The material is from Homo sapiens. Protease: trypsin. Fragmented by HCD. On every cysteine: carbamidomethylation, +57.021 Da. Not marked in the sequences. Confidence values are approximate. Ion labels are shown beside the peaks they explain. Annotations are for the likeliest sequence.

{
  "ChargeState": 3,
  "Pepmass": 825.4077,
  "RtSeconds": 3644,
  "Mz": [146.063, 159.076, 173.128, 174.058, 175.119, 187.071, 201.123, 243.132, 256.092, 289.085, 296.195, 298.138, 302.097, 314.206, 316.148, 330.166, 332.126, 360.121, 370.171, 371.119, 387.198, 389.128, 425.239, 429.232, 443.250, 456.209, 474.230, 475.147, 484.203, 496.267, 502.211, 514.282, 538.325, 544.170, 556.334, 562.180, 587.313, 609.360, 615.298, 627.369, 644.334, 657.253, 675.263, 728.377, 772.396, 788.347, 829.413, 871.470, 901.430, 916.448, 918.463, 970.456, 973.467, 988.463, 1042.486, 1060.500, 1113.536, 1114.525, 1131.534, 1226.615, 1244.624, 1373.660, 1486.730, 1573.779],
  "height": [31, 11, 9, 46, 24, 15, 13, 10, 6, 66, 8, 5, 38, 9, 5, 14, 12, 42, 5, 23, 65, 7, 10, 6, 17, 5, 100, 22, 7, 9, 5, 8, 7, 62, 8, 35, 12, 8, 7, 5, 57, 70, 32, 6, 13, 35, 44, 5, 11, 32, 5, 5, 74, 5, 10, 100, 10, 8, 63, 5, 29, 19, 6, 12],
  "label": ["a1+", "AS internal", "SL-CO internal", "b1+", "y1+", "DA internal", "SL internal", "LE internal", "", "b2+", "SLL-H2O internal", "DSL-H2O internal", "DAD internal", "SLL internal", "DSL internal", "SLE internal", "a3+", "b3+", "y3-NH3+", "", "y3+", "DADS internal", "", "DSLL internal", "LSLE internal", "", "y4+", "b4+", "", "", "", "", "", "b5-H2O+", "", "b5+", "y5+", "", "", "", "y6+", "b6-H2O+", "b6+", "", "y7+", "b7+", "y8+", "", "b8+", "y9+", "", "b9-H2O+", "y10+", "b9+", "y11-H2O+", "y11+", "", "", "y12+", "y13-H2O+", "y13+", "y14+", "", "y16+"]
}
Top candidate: (+42.01)-MDADSLLLSLELASGSGQGLSPDR - 99%
Monoisotopic mass: 2473.2006 Da
Mass error: +0.3 ppm
Bonds covered: 22 of 23
Protein's organism: Homo sapiens
Stretches of unproven order: P22-D23